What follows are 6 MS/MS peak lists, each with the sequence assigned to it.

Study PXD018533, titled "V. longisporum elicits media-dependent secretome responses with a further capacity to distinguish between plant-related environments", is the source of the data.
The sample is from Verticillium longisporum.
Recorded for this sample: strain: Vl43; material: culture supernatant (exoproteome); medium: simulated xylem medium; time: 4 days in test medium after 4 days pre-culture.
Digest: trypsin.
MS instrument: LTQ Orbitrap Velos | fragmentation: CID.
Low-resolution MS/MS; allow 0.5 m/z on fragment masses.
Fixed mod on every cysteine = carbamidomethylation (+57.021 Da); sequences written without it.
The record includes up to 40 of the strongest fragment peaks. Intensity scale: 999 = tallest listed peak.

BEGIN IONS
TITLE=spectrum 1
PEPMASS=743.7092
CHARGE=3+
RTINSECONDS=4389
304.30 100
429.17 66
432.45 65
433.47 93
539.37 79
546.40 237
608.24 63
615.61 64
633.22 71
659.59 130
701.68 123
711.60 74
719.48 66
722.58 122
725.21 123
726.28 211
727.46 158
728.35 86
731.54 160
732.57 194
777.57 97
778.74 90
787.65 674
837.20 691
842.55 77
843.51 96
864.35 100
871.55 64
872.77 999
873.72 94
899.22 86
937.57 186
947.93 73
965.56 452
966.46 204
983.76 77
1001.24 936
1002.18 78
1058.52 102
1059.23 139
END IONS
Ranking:
#1 LDAGEAVTAHFQTTQLIEER | 0.99
Fragment assignments: {"y15++": 872.77, "y18++": 1001.24, "y14++": 837.20, "y6+ or y13++": 787.65, "b10+ or y17++": 965.56, "y4+": 546.40, "y5+": 659.59, "y11++": 701.68, "y19++": 1058.52, "y2+": 304.30, "y3+": 433.47, "b17++": 899.22, "b6-H2O+": 539.37, "b16++": 842.55, "y10++": 633.22, "y7-NH3+": 871.55}

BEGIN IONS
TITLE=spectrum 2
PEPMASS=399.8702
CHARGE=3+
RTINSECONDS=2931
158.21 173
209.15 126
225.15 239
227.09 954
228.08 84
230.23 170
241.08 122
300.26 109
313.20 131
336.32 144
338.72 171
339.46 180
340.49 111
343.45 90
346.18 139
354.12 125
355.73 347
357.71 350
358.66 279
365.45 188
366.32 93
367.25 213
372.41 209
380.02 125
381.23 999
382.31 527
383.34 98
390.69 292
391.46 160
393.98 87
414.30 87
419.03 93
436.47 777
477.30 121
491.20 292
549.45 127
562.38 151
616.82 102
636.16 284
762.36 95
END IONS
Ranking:
#1 FDMPASIAAFK | 0.98
Fragment assignments: {"y4+": 436.47, "b4+": 491.20, "y3+": 365.45, "b5+": 562.38, "y5+": 549.45, "b7+": 762.36}

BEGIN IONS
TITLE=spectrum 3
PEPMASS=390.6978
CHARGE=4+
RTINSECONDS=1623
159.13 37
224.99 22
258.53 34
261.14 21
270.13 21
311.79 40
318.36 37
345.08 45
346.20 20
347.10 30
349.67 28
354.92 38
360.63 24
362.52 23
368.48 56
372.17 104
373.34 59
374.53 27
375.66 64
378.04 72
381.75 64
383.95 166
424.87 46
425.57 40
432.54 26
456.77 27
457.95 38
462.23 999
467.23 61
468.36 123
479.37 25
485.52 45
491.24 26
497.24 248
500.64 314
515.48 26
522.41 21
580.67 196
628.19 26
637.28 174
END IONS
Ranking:
#1 ASELGGLEDKHFEK | 0.99
Fragment assignments: {"b10++": 500.64, "b6-H2O+ or y13+++": 497.24, "y10++": 580.67, "y11++": 637.28, "y12+++": 468.36, "b2+": 159.13, "b3-H2O+": 270.13}

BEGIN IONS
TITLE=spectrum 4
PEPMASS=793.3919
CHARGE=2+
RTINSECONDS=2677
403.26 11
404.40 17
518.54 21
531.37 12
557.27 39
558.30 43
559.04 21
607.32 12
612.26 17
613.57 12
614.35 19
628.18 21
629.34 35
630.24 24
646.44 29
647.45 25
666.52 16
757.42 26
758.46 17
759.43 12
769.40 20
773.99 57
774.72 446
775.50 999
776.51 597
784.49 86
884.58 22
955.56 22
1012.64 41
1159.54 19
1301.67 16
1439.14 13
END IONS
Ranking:
#1 QGVAAFGADGYQVFR | 0.90
Fragment assignments: {"p-H2O++": 784.49, "y9+": 1012.64, "b6-NH3+": 557.27, "y7+": 884.58, "y8+": 955.56, "y6+": 769.40}

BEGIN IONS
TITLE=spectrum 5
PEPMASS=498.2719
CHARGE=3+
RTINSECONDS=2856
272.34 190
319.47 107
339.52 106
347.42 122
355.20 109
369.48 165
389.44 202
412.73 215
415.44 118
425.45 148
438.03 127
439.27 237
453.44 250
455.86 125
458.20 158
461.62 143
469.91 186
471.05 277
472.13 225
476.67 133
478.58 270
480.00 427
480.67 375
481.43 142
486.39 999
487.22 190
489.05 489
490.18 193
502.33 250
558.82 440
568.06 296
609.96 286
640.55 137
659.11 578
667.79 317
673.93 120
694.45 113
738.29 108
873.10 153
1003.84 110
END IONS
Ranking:
#1 GTVTIDGFTVINAGK | 0.98
Fragment assignments: {"y13-H2O++": 659.11, "y11-H2O++": 558.82, "y13++": 667.79, "y11++": 568.06, "y5+": 502.33, "y4+": 389.44, "y8++": 425.45, "b14++": 673.93}

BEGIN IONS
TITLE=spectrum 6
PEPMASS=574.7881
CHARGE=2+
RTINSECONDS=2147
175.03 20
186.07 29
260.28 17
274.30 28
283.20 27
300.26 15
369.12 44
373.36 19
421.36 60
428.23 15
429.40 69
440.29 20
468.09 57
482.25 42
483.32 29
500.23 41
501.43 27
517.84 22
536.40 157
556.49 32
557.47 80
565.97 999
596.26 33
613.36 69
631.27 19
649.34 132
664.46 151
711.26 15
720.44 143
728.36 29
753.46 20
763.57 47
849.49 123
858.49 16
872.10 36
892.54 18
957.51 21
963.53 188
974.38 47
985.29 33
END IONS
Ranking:
#1 NANEALDFVR | 0.99
Fragment assignments: {"p-H2O++": 565.97, "y8+": 963.53, "y4+": 536.40, "y6+": 720.44, "y5+": 649.34, "y7+": 849.49, "b6+": 613.36, "b4+": 429.40, "y3+": 421.36, "b9+": 974.38, "b5+": 500.23, "b6-NH3+": 596.26, "b2+": 186.07, "b7+": 728.36, "y2+": 274.30, "b3-NH3+": 283.20, "y9++": 517.84, "b9-NH3+": 957.51, "y1+": 175.03}